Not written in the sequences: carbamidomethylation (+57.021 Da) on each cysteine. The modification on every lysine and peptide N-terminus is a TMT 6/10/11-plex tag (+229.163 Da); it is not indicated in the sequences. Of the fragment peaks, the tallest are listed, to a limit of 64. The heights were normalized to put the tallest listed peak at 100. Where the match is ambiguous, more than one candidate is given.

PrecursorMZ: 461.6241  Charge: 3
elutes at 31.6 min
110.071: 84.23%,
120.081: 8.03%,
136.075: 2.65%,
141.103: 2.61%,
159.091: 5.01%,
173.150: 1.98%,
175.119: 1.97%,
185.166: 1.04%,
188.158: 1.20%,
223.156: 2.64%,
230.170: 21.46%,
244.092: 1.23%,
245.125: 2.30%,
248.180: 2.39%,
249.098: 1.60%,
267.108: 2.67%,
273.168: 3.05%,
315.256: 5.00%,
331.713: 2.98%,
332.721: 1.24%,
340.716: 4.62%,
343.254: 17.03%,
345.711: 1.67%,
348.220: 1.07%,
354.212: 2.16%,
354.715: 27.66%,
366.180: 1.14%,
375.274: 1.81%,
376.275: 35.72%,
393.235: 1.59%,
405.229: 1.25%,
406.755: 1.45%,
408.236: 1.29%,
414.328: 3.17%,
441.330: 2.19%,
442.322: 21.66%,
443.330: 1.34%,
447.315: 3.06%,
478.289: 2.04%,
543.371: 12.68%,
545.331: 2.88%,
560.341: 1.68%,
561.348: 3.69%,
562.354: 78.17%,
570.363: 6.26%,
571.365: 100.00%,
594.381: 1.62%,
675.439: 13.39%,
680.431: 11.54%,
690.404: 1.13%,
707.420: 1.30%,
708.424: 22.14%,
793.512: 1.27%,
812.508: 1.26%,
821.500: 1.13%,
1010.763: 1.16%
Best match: LVEHIWK (99%)
Modified residues: only the fixed ones
Molecular formula: C61[13C]8H109N13[15N]2O14
Theoretical neutral mass: 1381.8488 Da
From protein: Retinol-binding protein 3 (RBP3, P10745)
Location: 1063-1069
Observed mass: 1381.850 Da
Cleavage: one end was not made by the enzyme
Stretches of unproven order: none
Fragment ions: 110.071 -> imm. H, 159.091 -> imm. W, 230.170 -> whole tag, 249.098 -> EH-H2O internal, 267.108 -> EH internal, 273.168 -> y(2)-NH3++, 315.256 -> a(1), 343.254 -> b(1), 345.711 -> b(4)-H2O++, 354.715 -> b(4)++, 376.275 -> y(1), 406.755 -> y(4)++, 414.328 -> a(2), 442.322 -> b(2), 543.371 -> a(3), 545.331 -> y(2)-NH3, 562.354 -> y(2), 571.365 -> b(3), 675.439 -> y(3), 680.431 -> a(4), 708.424 -> b(4), 793.512 -> a(5), 821.500 -> b(5)

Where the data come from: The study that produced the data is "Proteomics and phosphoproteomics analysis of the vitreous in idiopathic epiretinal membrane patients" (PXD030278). The biological material was derived from Homo sapiens. The study characterizes the vitreous proteome and phosphoproteome of patients with idiopathic epiretinal membrane, compared with patients with idiopathic macular hole as controls, to find fibrosis-related biomarkers and therapeutic targets. Samples were TMT-labelled and pooled, with parallel reaction monitoring used for verification. Experimental condition: material: vitreous humor. Protease used: trypsin. MS/MS on Orbitrap Exploris 480, fragmentation by HCD.